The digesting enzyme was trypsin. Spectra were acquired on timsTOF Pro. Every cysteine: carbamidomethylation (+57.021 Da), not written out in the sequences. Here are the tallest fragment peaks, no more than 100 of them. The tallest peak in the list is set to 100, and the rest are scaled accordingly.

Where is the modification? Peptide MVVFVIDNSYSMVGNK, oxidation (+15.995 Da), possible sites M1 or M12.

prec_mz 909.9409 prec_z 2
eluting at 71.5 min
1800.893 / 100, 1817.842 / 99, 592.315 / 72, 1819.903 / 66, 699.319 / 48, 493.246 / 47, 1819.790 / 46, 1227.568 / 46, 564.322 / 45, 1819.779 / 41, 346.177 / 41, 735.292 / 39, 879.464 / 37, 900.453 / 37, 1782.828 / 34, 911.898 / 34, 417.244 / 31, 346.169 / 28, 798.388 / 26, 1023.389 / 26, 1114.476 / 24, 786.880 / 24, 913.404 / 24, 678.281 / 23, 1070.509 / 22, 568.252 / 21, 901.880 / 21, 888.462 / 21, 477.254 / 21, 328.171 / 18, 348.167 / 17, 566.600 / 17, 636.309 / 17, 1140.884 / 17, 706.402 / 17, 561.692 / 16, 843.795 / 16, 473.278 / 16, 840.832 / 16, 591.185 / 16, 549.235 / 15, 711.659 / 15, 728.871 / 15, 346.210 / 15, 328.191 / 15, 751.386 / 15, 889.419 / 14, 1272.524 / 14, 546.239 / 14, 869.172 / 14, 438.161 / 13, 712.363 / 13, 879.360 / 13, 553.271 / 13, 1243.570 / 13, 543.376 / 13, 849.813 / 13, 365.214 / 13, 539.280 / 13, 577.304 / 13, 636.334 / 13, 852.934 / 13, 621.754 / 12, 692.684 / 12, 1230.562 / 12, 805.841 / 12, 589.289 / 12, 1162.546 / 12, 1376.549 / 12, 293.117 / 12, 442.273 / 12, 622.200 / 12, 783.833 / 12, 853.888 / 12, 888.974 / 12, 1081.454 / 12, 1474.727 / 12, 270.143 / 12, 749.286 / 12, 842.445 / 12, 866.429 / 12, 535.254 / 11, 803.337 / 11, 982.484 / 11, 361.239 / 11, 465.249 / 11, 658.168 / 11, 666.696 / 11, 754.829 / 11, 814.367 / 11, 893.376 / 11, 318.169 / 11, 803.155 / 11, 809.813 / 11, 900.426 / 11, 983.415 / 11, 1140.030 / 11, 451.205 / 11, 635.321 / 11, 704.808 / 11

The answer is M1, corresponding to M[Oxidation]VVFVIDNSYSMVGNK. Supporting ion data: b4 at 493.246, b5 at 592.315 and y11 at 1227.568. Fit: M1, not M12.

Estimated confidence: 99%
Fragment ions:
592.315	b5
493.246	b4
1227.568	y11
564.322	a5
346.177	b3
417.244	y4
798.388	y7
1114.476	y10
786.880	y14++
328.171	b3-H2O
549.235	y10-NH3++
465.249	a4
635.321	y6